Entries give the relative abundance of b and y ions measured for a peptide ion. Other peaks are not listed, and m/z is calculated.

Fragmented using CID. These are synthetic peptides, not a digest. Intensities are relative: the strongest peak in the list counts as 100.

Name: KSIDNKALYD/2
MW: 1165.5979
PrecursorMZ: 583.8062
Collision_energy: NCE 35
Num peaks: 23
216.134 3 b2
279.648 5 b5++
297.108 40 y2
329.218 6 b3
362.187 2 y6++
379.214 1 b7++
410.192 7 y3
435.756 14 b8++
444.245 43 b4
476.243 12 y8++
481.229 5 y4
517.287 100 b9++
519.759 7 y9++
558.288 5 b5
609.324 4 y5
686.383 16 b6
723.367 58 y6
757.420 18 b7
838.394 17 y7
870.504 64 b8
951.478 15 y8
1033.568 2 b9
1038.510 49 y9

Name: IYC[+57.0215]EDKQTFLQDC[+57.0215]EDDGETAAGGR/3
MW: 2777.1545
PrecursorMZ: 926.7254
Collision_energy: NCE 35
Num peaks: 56
277.155 3 b2
289.162 28 y3
360.199 45 y4
405.179 10 b6++
417.191 2 y9++
431.236 33 y5
437.185 11 b3
474.704 1 y10++
519.732 9 b8++
532.284 87 y6
539.226 3 y11++
566.228 8 b4
593.266 15 b9++
619.241 20 y12++
649.808 13 b10++
661.326 20 y7
676.755 9 y13++
681.255 16 b5
713.837 36 b11++
718.348 81 y8
740.784 33 y14++
771.351 37 b12++
797.326 100 y15++
809.350 15 b6
833.375 57 y9
851.366 22 b13++
870.860 59 y16++
915.887 29 b14++
937.408 21 b7
948.402 86 y10
973.401 26 b15++
985.413 13 y18++
1030.914 41 b16++
1038.456 47 b8
1049.461 20 y19++
1059.425 22 b17++
1077.444 47 y11
1106.974 20 y20++
1123.946 63 b18++
1171.495 32 y21++
1174.470 27 b19++
1185.525 99 b9
1209.989 22 b20++
1237.475 72 y12
1245.507 57 b21++
1251.511 82 y22++
1274.018 14 b22++
1298.609 65 b10
1302.529 6 b23++
1333.042 5 y23++
1352.502 95 y13
1426.667 28 b11
1480.561 23 y14
1541.694 11 b12
1593.645 7 y15
1701.725 1 b13

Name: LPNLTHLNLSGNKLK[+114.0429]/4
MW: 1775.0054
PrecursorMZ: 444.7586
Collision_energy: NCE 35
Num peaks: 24
211.144 2 b2
261.156 2 y1
338.692 4 b6++
374.240 2 y2
380.719 1 y6++
395.235 5 b7++
437.261 1 y7++
452.256 3 b8++
484.616 2 y12+++
494.283 1 y8++
502.335 1 y3
505.960 3 b14+++
508.798 2 b9++
522.630 4 y13+++
552.314 1 b10++
554.981 100 y14+++
616.378 2 y4
637.846 1 b12++
669.878 1 y11++
673.399 2 y5
676.378 2 b6
701.894 1 b13++
726.420 3 y12++
760.431 1 y6

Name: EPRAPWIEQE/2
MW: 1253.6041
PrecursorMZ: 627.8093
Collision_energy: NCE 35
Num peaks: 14
276.119 64 y2
369.190 9 b6++
405.162 100 y3
454.241 14 b4
518.246 64 y4
554.283 86 b9++
563.288 5 y9++
704.325 9 y5
737.373 23 b6
801.378 59 y6
850.457 77 b7
872.415 18 y7
979.500 50 b8
1107.558 5 b9

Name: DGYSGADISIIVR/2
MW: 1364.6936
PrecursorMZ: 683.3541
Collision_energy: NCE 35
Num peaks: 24
274.187 13 y2
336.119 16 b3
387.271 41 y3
423.151 14 b4
443.771 2 y8++
480.173 4 b5
500.355 26 y4
515.798 7 y10++
551.210 15 b6
587.388 82 y5
597.330 19 y11++
625.841 2 y12++
666.237 15 b7
700.472 31 y6
779.321 36 b8
815.499 70 y7
866.353 14 b9
886.536 30 y8
943.557 70 y9
979.437 11 b10
1030.589 100 y10
1092.521 12 b11
1191.589 11 b12
1193.652 1 y11

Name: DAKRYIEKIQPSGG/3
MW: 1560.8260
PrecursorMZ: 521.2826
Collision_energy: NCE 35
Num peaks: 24
187.071 5 b2
220.093 5 y3
315.166 1 b3
317.146 39 y4
374.211 7 b6++
408.217 4 y8++
445.204 15 y5
464.759 3 y9++
471.267 57 b4
502.780 32 b8++
558.288 12 y6
559.322 11 b9++
623.351 100 b10++
624.341 32 y11++
634.331 5 b5
671.878 22 b11++
686.383 15 y7
688.388 54 y12++
715.394 73 b12++
723.907 3 y13++
743.904 12 b13++
747.415 4 b6
815.426 9 y8
876.457 4 b7

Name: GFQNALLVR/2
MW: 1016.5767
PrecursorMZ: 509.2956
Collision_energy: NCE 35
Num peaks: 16
175.119 15 y1
205.097 8 b2
274.187 38 y2
333.156 8 b3
387.271 48 y3
407.251 53 y7++
447.199 6 b4
480.785 3 y8++
500.355 100 y4
518.236 16 b5
571.393 13 y5
631.320 17 b6
685.436 38 y6
744.404 18 b7
813.494 14 y7
843.472 19 b8

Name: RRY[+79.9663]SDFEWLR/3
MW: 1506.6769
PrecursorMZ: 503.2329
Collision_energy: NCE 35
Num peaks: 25
157.108 1 b2++
175.119 8 y1
278.623 2 b3++
288.203 6 y2
313.210 2 b2
322.139 5 b4++
375.700 11 y5++
379.653 100 b5++
433.214 1 y6++
453.187 5 b6++
474.282 33 y3
476.730 30 y7++
517.708 18 b7++
556.239 2 b3
598.245 3 y8++
603.325 12 y4
610.748 19 b8++
643.271 1 b4
667.290 11 b9++
676.295 7 y9++
750.393 48 y5
758.298 4 b5
865.420 1 y6
905.367 2 b6
1034.409 2 b7

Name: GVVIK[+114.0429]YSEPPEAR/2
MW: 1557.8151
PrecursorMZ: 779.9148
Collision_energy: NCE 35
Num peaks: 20
246.156 3 y2
256.166 3 b3
369.250 2 b4
472.251 3 y4
569.304 100 y5
595.794 5 y9++
611.388 11 b5
652.336 15 y10++
698.347 10 y6
701.870 9 y11++
751.404 1 y12++
785.379 3 y7
861.483 6 b7
948.442 27 y8
990.525 52 b8
1087.578 2 b9
1190.580 8 y9
1303.664 1 y10
1313.674 4 b11
1384.711 3 b12